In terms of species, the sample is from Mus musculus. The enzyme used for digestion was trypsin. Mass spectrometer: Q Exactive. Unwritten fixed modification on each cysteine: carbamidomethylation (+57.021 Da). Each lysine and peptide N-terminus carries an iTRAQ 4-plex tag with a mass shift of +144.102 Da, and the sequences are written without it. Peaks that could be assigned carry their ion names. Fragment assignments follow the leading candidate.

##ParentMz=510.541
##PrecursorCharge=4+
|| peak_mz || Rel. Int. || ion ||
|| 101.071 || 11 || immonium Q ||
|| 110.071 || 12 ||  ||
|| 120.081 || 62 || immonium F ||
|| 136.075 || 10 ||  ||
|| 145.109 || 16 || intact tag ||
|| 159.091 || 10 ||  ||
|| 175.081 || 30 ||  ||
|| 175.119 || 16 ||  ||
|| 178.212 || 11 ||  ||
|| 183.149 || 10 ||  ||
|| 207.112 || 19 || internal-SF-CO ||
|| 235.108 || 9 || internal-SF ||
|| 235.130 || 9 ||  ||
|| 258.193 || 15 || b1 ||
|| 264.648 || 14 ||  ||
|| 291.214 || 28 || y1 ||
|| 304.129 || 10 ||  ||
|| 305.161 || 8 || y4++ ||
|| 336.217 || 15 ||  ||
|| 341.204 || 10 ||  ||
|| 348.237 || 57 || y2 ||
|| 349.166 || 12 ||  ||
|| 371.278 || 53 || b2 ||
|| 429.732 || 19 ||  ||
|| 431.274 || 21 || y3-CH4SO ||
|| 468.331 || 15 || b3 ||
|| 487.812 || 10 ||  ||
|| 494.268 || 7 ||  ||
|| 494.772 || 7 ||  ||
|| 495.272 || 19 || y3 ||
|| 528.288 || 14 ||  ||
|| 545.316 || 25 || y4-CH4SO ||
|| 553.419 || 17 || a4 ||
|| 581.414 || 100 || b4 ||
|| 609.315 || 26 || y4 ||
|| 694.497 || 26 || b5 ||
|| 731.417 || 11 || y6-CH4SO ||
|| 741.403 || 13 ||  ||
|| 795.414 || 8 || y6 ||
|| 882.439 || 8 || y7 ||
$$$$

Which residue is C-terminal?
It is lysine (K).

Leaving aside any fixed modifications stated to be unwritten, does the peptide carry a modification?
Yes. What should be reported: oxidation on M14.

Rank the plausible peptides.
LLPLLQTSFSSVNM(+15.99)GK
Estimated confidence: very strong, 99%
Next best: none